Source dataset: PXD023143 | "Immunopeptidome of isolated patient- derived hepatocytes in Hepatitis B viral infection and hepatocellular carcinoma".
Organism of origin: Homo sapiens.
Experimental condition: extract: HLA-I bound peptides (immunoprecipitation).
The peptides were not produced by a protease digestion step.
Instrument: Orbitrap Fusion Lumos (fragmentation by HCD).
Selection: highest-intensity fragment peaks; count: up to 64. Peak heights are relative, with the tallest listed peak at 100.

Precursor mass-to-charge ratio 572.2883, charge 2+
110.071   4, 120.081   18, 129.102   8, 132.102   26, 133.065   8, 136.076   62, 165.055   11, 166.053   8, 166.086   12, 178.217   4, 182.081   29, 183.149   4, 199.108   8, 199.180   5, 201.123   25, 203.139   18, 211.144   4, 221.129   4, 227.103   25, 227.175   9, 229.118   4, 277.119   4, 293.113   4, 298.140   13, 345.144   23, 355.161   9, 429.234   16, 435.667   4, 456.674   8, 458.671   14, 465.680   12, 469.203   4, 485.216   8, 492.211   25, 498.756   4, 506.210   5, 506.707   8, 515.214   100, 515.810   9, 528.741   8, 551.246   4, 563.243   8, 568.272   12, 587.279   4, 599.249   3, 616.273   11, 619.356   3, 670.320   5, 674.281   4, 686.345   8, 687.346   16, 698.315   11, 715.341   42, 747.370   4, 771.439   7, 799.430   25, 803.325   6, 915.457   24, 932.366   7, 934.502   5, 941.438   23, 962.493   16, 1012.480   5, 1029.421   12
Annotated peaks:
| m/z | ion |
|---|---|
| 132.102 | y1 +L |
| 203.139 | y2 +A |
| 429.234 | y4 +PE |
| 616.273 | b5 |
| 715.341 | b6 +V |
| 941.438 | b8 +PE |
| 1012.480 | b9 +A |
| 599.249 | b5-17 |
| 698.315 | b6-17 |
| 687.346 | a6 |
| 298.140 | int. PEA |
| 355.161 | int. PEQ |
| 469.203 | int. PEQN |
| 568.272 | int. PEQNV |
| 120.081 | imm. F |
Rank 1: FPEQNVPEAL
Probability: 90%
PTMs: none
Elemental formula: C52H78N12O17
Calculated monoisotopic mass: 1142.5608 Da
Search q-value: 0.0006
Protein's organism: Homo sapiens